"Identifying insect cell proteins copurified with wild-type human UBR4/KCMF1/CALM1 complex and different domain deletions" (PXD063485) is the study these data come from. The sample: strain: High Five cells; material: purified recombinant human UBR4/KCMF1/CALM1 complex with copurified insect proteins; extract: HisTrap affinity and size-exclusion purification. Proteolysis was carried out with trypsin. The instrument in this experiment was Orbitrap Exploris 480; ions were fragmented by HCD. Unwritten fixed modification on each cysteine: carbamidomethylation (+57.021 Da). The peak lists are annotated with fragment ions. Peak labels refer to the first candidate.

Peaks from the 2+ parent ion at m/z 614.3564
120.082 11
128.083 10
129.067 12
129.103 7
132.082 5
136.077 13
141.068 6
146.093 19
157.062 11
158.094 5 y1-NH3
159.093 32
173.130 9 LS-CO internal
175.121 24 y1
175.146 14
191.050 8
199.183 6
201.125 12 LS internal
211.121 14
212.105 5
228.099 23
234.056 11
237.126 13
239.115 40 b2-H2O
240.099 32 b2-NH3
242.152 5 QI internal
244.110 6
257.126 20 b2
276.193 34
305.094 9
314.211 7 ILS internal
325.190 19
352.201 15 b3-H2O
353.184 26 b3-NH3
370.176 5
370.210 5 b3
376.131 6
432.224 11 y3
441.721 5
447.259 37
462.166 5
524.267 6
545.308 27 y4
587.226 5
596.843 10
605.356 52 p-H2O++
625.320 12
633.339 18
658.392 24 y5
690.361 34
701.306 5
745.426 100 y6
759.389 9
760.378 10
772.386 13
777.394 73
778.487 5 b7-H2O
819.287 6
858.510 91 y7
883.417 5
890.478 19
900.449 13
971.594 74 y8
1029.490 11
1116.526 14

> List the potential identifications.
QQILSILQER (almost certain)